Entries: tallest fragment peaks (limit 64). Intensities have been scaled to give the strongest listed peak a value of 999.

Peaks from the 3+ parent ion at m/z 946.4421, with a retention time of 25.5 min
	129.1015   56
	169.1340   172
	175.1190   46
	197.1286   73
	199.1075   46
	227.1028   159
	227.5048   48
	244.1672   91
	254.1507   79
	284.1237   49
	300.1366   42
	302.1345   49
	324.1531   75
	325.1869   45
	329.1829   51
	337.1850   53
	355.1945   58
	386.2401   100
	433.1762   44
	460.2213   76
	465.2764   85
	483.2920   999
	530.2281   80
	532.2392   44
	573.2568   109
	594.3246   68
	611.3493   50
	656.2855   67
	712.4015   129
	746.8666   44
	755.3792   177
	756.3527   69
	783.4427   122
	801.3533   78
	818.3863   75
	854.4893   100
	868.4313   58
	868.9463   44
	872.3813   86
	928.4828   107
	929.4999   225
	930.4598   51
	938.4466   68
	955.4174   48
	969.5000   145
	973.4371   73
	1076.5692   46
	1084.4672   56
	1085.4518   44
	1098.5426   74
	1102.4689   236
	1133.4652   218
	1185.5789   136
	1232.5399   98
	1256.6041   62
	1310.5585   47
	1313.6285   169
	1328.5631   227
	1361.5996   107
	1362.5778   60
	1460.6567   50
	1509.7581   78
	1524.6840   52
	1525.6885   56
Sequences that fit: {"DKAEEPMATEPEPVGASEDAATQPPAAK": "near certain"}
Modified residues: none
Molecular formula: C119H189N31O47S
Calculated monoisotopic mass: 2836.3073 Da
Error: -1.0 ppm
Bonds covered: 17 of 27
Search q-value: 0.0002
Source protein: Clustered mitochondria protein homolog (CLUH, A0A3Q1LJJ5)
Location: 1468-1495
Fragment matches: y4 = 386.2401; y5 = 483.2920; y6 = 611.3493; y7 = 712.4015; y8 = 783.4427; y9 = 854.4893; y10 = 969.5000; y11 = 1098.5426; y12 = 1185.5789; y13 = 1256.6041; y14 = 1313.6285; y16 = 1509.7581; y16 2+ = 755.3792; y18 2+ = 868.4313; b5 = 573.2568; b7 = 801.3533; b8 = 872.3813; b9 = 973.4371; b10 = 1102.4689; b12 = 1328.5631; b14 = 1524.6840; y1-H2O = 129.1015; y6-NH3 = 594.3246; y16-NH3 2+ = 746.8666; b2-NH3 = 227.1028; b9-H2O = 955.4174; b10-H2O = 1084.4672; b10-NH3 = 1085.4518; b12-H2O = 1310.5585; b12-NH3 2+ = 656.2855; int(PV-CO) = 169.1340; int(PV) = 197.1286; int(PVG) = 254.1507; int(ATE-H2O) = 284.1237; int(PMA) = 300.1366; int(ATE) = 302.1345; int(PEP) = 324.1531; int(PVGA) = 325.1869; int(KAE) = 329.1829; int(PPAA) = 337.1850; int(MATE) = 433.1762; int(PMATE) = 530.2281; b14 isotope = 1525.6885

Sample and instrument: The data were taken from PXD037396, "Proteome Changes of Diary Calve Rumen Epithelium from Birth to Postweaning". Organism(s): Bos taurus. Sample conditions: strain: Holstein; material: rumen epithelium. The proteins underwent trypsin digestion. Run on Q Exactive HF, fragmented with HCD.